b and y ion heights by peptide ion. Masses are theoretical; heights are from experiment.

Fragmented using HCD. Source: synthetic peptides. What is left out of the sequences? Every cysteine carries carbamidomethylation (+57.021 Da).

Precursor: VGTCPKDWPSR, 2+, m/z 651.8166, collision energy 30
157.0972	5	b2
175.1190	9	y1
258.1448	20	b3
262.1510	1	y2
359.2037	19	y3
394.7061	2	y6^2
418.1755	12	b4
443.2325	15	y7^2
523.2478	36	y8^2
545.2831	84	y4
564.7607	8	b10^2
573.7717	21	y9^2
602.2824	60	y10^2
643.3232	29	b6
660.3100	16	y5
758.3502	28	b7
788.4050	9	y6
885.4577	100	y7
944.4294	7	b8
1045.4884	12	y8
1128.5143	2	b10
1146.5360	5	y9
1203.5575	2	y10

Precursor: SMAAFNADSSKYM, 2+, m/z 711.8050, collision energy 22
150.0583	34	y1
219.0798	83	b2
290.1169	99	b3
313.1216	100	y2
361.1540	77	b4
441.2166	21	y3
508.2224	28	b5
528.2487	21	y4
531.7317	8	y9^2
555.7479	23	b11^2
567.2502	6	y10^2
602.7688	36	y11^2
615.2807	27	y5
622.2654	15	b6
637.2795	42	b12^2
668.2890	7	y12^2
693.3025	20	b7
730.3076	47	y6
801.3447	41	y7
808.3294	12	b8
895.3615	7	b9
915.3876	82	y8
982.3935	10	b10
1062.4561	88	y9
1110.4884	58	b11
1133.4932	53	y10
1204.5303	68	y11
1273.5518	21	b12

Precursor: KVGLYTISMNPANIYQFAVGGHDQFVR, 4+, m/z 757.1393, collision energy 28
175.1190	15	y1
274.1874	5	y2
398.2762	10	b4
401.2037	6	y6^2
421.2558	6	y3
429.7145	4	y7^2
431.7553	5	b8^2
458.2252	14	y8^2
507.7594	8	y9^2
543.2780	10	y10^2
546.2792	6	y14^3
549.3143	27	y4
554.2970	10	b10^2
561.3395	10	b5
602.8234	9	b11^2
616.8122	27	y11^2
638.3419	5	b12^2
640.3235	46	y17^3
662.3872	22	b6
664.3413	18	y5
678.3378	4	y18^3
680.8415	22	y12^2
695.3634	3	b13^2
751.9054	8	b14^2
762.3731	82	y13^2
775.4713	29	b7
801.4002	13	y6
818.9152	23	y14^2
858.4217	21	y7
862.5033	45	b8
875.9366	74	y15^2
911.4552	25	y16^2
915.4431	100	y8
959.9816	95	y17^2
993.5438	31	b9
1014.5115	40	y9
1017.0031	11	y18^2
1085.5487	42	y10
1107.5867	74	b10
1232.6171	37	y11
1275.6765	5	b12
1360.6757	14	y12
1523.7390	12	y13

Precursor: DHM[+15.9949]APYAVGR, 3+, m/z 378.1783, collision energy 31
166.1080	2	y3^2
175.1190	29	y1
200.5679	3	b3^2
232.1404	41	y2
253.0931	30	b2
284.6129	5	b5^2
331.2088	62	y3
331.6847	2	y6^2
367.2032	5	y7^2
400.1285	49	b3
402.2459	100	y4
471.1656	89	b4
565.3093	27	y5
568.2184	10	b5
662.3621	3	y6
731.2817	8	b6
802.3188	1	b7

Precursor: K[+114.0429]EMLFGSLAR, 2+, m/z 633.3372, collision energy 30
175.1190	7	y1
246.1561	5	y2
359.2401	4	y3
372.1878	24	b2
446.2722	5	y4
503.2282	17	b3
503.2936	39	y5
616.3123	15	b4
650.3621	66	y6
763.4461	44	y7
820.4022	1	b6
894.4866	100	y8
1020.5182	2	b8
1023.5292	30	y9
1091.5554	1	b9

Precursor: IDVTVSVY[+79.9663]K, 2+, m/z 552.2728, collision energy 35
147.1128	13	y1
229.1183	53	b2
328.1867	8	b3
390.1425	100	y2
429.2344	6	b4
489.2109	24	y3
576.2429	84	y4
675.3113	35	y5
776.3590	41	y6
875.4274	20	y7
990.4543	17	y8

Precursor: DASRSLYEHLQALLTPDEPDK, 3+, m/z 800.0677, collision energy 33
147.1128	19	y1
262.1397	9	y2
359.1925	52	y3
488.2351	14	y4
530.2463	82	b9^2
586.7884	41	b10^2
603.2620	7	y5
630.3206	7	b6
650.8177	77	b11^2
686.3362	100	b12^2
700.3148	49	y6
742.8782	29	b13^2
793.3839	16	b7
799.4203	51	b14^2
801.3625	25	y7
914.4465	20	y8
922.4265	73	b8
1027.5306	12	y9
1059.4854	25	b9
1098.5677	18	y10
1172.5695	14	b10
1226.6263	8	y11
1339.7103	6	y12

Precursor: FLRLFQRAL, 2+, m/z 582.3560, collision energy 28
132.1019	25	y1
203.1390	24	y2
261.1598	19	b2
359.2401	13	y3
417.2609	29	b3
452.2798	11	y7^2
481.2902	100	b7^2
487.2987	22	y4
516.8087	37	b8^2
530.3449	11	b4
634.3671	36	y5
677.4133	18	b5
747.4512	58	y6
805.4719	26	b6

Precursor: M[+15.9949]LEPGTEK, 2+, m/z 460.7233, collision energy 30
147.1128	12	y1
261.1267	31	b2
266.1423	3	y5^2
276.1554	6	y2
377.2031	5	y3
390.1693	25	b3
434.2245	8	y4
531.2773	100	y5
660.3199	28	y6
773.4039	10	y7
774.3339	5	b7